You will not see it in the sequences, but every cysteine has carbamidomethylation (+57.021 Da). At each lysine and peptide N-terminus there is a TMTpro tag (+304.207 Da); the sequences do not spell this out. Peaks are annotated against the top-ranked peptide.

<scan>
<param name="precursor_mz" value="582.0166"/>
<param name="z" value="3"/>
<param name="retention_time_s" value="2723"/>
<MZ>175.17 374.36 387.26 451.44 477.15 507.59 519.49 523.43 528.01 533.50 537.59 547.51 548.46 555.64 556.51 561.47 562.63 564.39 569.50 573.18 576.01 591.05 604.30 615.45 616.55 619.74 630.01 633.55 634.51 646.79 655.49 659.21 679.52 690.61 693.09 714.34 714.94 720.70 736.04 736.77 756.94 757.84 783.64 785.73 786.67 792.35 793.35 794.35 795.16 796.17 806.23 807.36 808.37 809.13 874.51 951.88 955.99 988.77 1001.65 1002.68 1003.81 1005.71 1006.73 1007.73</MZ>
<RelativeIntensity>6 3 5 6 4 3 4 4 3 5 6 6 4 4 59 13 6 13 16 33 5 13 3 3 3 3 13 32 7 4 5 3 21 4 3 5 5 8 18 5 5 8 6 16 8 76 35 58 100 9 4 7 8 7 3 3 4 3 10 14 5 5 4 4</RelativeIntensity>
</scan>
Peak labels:
- 175.17: y1 +R
- 387.26: y3 +IV
- 633.55: y5 +FV
- 591.05: y7++ +KD
- 564.39: b3 +GSD
- 556.51: b5++ +KD
- 630.01: b6++ +F
- 679.52: b7++ +V
- 736.04: b8++ +I
- 785.73: b9++ +V
- 634.51: y5 iso1
Match: GSDKDFVIVR
Assignment confidence: high, 99%
Modifications: only the fixed ones
Calculated mass: 1743.0176 Da
Precursor mass error: +5.9 ppm
Explained intensity: 27%
Bonds covered: 6 of 9
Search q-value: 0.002
Source protein: S-phase kinase-associated protein 2 (SKP2, Q13309)
Position in protein: 74-83
Protein's organism: Homo sapiens
Residues whose order the peaks leave open: G1-D3, K4-D5

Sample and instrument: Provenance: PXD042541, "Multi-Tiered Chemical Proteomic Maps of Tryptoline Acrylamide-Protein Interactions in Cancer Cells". Sample source (organism): Homo sapiens. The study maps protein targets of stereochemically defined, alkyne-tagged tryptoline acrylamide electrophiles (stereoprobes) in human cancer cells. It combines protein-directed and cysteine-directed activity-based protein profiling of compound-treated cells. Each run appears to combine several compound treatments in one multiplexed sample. Experimental condition: strain: Ramos; material: cells. The sample was digested using trypsin. Acquired with CID fragmentation. Low-resolution MS/MS; allow 0.5 m/z on fragment masses.